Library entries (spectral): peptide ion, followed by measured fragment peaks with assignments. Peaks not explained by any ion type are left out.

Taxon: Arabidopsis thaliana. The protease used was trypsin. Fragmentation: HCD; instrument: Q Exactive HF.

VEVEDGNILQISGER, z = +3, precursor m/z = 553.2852
[84.05,1079] = imm E-H2O
[86.10,10000] = imm L/I
[87.06,310] = imm N
[101.07,1034] = imm Q
[102.06,1215] = imm E
[175.12,1748] = y1
[201.12,2039] = a2
[229.12,2445] = b2
[242.15,270] = internal LQ
[287.10,349] = internal DGN
[361.18,475] = y3
[416.14,331] = internal EDGN
[448.22,1868] = y4
[457.23,297] = b4
[561.30,2025] = y5
[671.35,488] = y6-H2O
[672.33,1019] = y6-NH3
[689.36,2273] = y6
[802.44,378] = y7
Estimated confidence: firm, 99%